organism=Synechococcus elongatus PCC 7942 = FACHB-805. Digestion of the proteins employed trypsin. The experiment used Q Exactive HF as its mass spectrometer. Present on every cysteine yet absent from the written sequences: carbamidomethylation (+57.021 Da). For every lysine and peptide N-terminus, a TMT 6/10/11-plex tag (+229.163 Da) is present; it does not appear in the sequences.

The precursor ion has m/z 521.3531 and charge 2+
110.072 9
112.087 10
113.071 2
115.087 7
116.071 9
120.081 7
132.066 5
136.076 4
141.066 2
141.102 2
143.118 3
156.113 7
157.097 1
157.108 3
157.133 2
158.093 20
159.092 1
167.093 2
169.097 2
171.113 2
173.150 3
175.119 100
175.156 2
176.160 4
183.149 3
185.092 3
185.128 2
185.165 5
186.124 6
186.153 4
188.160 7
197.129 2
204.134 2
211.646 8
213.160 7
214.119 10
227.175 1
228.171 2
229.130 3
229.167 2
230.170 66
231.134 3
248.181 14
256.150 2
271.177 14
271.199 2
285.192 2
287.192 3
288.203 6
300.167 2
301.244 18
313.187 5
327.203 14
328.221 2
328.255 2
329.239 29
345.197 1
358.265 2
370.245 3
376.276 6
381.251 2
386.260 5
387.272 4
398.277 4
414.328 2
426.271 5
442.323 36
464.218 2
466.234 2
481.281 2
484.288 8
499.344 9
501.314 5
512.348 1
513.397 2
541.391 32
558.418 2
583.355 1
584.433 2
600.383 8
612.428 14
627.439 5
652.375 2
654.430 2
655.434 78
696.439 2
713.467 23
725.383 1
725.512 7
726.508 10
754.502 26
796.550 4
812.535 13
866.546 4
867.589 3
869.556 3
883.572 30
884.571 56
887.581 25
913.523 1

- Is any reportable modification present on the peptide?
  No, nothing to report.

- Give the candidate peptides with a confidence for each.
  VLVNVLR (0.99)

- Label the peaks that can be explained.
  y1 175.119, y2 288.203, y3 387.272, y4 501.314, y5 600.383, y6 713.467, b1 329.239, b2 442.323, b3 541.391, b4 655.434, b5 754.502, b6 867.589, y1-H2O 157.108, y1-NH3 158.093, y2-NH3 271.177, y3-NH3 370.245, y4-NH3 484.288, y5-NH3 583.355, y6-NH3 696.439, a1 301.244, a2 414.328, a3 513.397, a4 627.439, a5 726.508, parent-H2O++ 512.348, internal LV-CO 185.165, internal VN-CO 186.124, internal LV 213.160, internal VN 214.119, internal VNV 313.187, internal LVN 327.203, internal LVNV 426.271, Imm-R-NH3 112.087, cleaved tag 230.170

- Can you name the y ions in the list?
  y1, y2, y3, y4, y5 and y6.

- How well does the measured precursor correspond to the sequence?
  Referenced to the computed m/z of 521.3527, the error is +0.7 ppm.

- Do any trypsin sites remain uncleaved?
  The peptide contains none.

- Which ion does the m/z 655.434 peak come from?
  At m/z 655.434 the ion is b4, which denotes the first 4 residues (VLVN), charge 1+.